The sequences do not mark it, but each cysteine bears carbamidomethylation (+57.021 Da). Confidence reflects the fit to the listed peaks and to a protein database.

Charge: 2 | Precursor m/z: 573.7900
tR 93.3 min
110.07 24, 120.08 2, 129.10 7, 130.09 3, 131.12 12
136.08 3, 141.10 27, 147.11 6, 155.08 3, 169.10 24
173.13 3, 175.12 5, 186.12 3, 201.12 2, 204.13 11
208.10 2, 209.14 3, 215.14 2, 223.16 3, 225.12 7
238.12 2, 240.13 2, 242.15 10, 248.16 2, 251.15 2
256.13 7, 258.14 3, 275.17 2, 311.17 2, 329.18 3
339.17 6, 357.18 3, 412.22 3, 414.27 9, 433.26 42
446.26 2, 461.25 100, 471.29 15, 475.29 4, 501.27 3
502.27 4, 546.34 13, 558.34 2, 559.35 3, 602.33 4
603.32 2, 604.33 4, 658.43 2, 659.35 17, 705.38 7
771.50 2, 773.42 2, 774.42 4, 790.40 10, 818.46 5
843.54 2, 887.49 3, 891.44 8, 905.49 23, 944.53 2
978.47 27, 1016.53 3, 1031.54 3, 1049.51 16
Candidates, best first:
#1 PASTMGMGPLGK (prob. 0.90)
PTMs: none
Monoisotopic mass: 1145.5573 Da
Mass error: +7.1 ppm
Bonds covered: 9 of 11
From protein: Treacle protein (TCOF1, Q13428)
Protein's organism: Homo sapiens
Measured neutral mass: 1145.565 Da
Order not fixed by the main ion series: M5-G6, P9-L10
Interpreted peaks:
129.10	y1-H2O
130.09	y1-NH3
141.10	a2
147.11	y1
169.10	b2
186.12	y2-H2O
204.13	y2
238.12	b3-H2O
256.13	b3
329.18	a4
339.17	b4-H2O
357.18	b4
414.27	y4
471.29	y5
602.33	y6
790.40	y8
891.44	y9
978.47	y10
1049.51	y11

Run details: Sample: Homo sapiens. Sample details: strain: HEK293T; material: cells; method: Q Exactive, data-dependent MS/MS. Protease for the digest: trypsin. Fragmented by HCD.